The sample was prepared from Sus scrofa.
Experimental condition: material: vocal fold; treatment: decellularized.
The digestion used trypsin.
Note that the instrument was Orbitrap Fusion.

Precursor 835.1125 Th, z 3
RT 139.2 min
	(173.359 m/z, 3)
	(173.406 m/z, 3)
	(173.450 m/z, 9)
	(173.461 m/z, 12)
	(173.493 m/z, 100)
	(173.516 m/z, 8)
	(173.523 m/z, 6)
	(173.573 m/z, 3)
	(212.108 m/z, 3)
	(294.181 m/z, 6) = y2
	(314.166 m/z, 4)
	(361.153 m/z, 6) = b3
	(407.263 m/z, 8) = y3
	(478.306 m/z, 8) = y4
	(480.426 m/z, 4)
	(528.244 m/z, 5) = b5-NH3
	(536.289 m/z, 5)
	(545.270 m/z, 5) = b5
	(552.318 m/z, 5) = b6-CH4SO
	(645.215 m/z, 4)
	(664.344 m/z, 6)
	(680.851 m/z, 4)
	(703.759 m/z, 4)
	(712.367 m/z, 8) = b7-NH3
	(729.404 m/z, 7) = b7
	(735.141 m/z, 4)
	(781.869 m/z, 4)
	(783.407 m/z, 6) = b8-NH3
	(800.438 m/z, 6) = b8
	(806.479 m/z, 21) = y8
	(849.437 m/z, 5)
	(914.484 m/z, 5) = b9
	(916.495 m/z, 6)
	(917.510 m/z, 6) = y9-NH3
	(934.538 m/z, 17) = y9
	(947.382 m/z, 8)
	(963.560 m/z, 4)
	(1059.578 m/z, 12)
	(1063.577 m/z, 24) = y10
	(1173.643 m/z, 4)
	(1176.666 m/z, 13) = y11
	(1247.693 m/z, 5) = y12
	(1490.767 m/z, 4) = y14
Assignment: VNM(ox)IAALANVDQALEQGSALALFK, probability 99%
Modifications: oxidation on M3
Formula: C110H183N29O35S
Calculated mass: 2502.3152 Da
Matched intensity: 42%
Cleavages seen: 14 of 23
Precursor neutral mass: 2502.316 Da
Order taken from the database: V1-M3, I4-A5, A6-L7, D11-Q12, G17-L20, F23-K24